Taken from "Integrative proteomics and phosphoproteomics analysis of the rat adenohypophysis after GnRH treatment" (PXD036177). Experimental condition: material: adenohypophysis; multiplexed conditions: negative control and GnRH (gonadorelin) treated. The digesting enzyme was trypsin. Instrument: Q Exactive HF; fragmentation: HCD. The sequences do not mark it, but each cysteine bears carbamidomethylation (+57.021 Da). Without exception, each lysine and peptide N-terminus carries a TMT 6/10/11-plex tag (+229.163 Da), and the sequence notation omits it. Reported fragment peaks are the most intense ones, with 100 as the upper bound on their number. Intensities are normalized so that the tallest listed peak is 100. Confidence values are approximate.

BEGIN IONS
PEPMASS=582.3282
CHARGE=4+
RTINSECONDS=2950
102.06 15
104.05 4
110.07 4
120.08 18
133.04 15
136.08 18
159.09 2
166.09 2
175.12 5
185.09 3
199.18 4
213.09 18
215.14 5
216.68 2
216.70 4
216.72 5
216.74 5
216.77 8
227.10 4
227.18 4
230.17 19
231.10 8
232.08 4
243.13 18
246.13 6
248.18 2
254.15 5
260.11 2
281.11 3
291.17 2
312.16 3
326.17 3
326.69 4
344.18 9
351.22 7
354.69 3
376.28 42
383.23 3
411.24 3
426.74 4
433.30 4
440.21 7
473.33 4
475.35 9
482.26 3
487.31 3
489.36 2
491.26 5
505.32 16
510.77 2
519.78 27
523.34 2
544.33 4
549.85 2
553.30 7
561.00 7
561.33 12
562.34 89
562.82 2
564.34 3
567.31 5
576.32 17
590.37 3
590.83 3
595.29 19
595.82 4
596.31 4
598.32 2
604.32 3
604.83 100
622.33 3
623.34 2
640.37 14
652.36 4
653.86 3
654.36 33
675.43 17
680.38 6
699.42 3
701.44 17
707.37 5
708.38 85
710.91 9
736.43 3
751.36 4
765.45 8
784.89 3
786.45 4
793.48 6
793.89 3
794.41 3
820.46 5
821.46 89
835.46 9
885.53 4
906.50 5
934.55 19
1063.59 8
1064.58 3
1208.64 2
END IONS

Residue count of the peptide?
The peptide is 18 residues long.

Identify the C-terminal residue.
It is lysine (K).

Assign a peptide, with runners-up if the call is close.
VN[Deamidated]HALSEGLGVIACIGEK, 95%

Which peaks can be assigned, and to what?
102.06 is imm E, 110.07 is imm H, 133.04 is imm C(cam), 230.17 is cleaved tag, 232.08 is internal-AC, 291.17 is b3(2+), 326.69 is b4(2+), 376.28 is y1, 383.23 is b5(2+), 426.74 is b6(2+), 482.26 is b7-H2O(2+), 487.31 is y2-H2O, 491.26 is b7(2+), 505.32 is y2, 510.77 is b8-H2O(2+), 519.78 is b8(2+), 544.33 is y3-H2O, 562.34 is y3, 567.31 is b9-H2O(2+), 576.32 is b9(2+), 595.82 is b10-H2O(2+), 596.31 is b10-NH3(2+), 604.83 is b10(2+), 652.36 is b4, 654.36 is b11(2+), 675.43 is y4, 710.91 is b12(2+), 765.45 is b5, 835.46 is y5, 906.50 is y6, 1208.64 is b10